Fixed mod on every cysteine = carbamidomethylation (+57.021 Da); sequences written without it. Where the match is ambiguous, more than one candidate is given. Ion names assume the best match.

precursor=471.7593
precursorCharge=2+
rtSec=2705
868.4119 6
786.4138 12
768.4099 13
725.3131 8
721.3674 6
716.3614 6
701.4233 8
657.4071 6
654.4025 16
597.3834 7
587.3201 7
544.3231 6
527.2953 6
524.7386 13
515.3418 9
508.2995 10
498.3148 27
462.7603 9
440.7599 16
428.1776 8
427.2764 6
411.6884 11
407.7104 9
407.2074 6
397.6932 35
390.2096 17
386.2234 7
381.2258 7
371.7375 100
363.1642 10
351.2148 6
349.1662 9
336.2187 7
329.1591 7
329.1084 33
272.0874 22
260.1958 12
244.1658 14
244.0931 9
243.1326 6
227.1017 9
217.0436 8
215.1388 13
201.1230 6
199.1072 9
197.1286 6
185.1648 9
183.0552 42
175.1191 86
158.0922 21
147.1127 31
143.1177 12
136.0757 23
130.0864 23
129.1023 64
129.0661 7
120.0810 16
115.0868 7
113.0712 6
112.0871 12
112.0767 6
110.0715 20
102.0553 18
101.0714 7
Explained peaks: 175.1191: y1 +R; 515.3418: y4 +ALR; 336.2187: y6++ +GV; 371.7375: y7++ +A; 272.0874: b3 +(+27.99)-GDA; 329.1084: b4 +G; 428.1776: b5 +V; 158.0922: y1-NH3; 427.2764: y3-NH3; 498.3148: y4-NH3; 597.3834: y5-NH3; 654.4025: y6-NH3; 244.0931: a3; 112.0871: imm. R-NH3
Top hit: (+27.99)-GDAGVALRR
Estimated confidence: 85%
Mods: formylation on the N-terminus
Chemical formula: C38H67N15O13
Calculated monoisotopic mass: 941.5043 Da
Precursor mass error: -0.2 ppm
Share of listed intensity explained: 37%
From protein: Tripartite motif-containing protein 72 (Trim72, Q1XH17)
Residues: 199-207
Species: Mus musculus

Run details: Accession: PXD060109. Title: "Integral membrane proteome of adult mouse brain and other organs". The sample material stems from Mus musculus. The sample: genotype: wild type; material: skeletal muscle; extract: integral membrane fraction (carbonate-extracted); time: adult. The peptides come from proteins digested with trypsin.